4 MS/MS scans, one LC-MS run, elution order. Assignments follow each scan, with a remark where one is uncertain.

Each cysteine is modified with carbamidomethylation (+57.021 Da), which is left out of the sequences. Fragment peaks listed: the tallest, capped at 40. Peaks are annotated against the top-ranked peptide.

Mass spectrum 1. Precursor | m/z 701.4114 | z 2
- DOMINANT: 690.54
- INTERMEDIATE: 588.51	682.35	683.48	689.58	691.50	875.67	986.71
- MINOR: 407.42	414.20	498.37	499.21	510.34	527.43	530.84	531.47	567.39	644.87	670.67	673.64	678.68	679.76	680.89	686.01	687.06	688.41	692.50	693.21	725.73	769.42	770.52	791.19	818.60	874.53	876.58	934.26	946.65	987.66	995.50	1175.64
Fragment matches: -
Interpretation: unidentified

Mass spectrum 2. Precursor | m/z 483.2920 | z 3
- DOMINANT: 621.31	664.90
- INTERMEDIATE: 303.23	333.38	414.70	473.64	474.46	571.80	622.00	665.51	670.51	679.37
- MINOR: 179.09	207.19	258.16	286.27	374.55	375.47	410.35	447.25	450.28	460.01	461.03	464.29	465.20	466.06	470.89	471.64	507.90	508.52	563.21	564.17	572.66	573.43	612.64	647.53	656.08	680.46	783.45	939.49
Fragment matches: -
Interpretation: no peptide assigned

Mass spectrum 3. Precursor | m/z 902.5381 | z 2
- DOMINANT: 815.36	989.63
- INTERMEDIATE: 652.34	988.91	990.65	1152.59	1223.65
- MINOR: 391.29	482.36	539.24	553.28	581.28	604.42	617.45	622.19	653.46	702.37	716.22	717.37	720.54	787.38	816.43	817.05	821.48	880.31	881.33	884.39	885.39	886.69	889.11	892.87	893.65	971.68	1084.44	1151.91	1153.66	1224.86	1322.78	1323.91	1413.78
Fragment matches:
720.54 → y6
821.48 → y7 +T
989.63 → y9 +PA
1152.59 → y10 +Y
1223.65 → y11 +A
1322.78 → y12 +V
482.36 → b5
581.28 → b6 +V
652.34 → b7 +A
815.36 → b8 +Y
1084.44 → b11 +PAT
971.68 → y9-H2O
553.28 → a6
884.39 → a9
653.46 → b7 iso1
816.43 → b8 iso1
990.65 → y9 iso1
1153.66 → y10 iso1
1323.91 → y12 iso1
Interpretation: IAVVVVAYPATPLIESR(+6)
Conf.: high, 90%

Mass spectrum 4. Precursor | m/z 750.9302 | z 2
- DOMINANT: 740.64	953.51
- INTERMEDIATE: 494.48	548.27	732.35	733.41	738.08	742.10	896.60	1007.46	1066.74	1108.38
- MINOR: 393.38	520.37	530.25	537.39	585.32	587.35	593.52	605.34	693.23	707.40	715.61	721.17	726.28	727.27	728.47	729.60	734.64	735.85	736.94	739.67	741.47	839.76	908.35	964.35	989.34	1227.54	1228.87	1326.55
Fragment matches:
393.38 → y3 +LVR(+6)
494.48 → y4 +T
593.52 → y5 +V
740.64 → y6 +F
839.76 → y7 +V
896.60 → y8 +G
953.51 → y9 +G
1066.74 → y10 +I
715.61 → y13++ +SEF
548.27 → b5
605.34 → b6 +G
908.35 → b9 +GVF
1007.46 → b10 +V
1108.38 → b11 +T
530.25 → b5-H2O
587.35 → b6-H2O
989.34 → b10-H2O
520.37 → a5
742.10 → prec-H2O++
741.47 → y6 iso1
Interpretation: ASEFIGGVFVTLVR(+6)
Conf.: very high, 99%

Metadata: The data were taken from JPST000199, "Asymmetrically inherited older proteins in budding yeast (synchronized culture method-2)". Sample source (organism): Saccharomyces cerevisiae. The study seeks yeast proteins whose older copies are preferentially retained by mother cells at division, which may contribute to replicative aging. Virgin G1 cells were grown through one synchronized cycle while newly synthesized proteins were labelled with stable-isotope amino acids; mother and daughter cells were then separated and their proteomes analysed in three datasets, each fractionated. Enzyme: trypsin. MS instrument: LTQ Orbitrap. Fragment masses are of low resolution, good to about 0.5 m/z.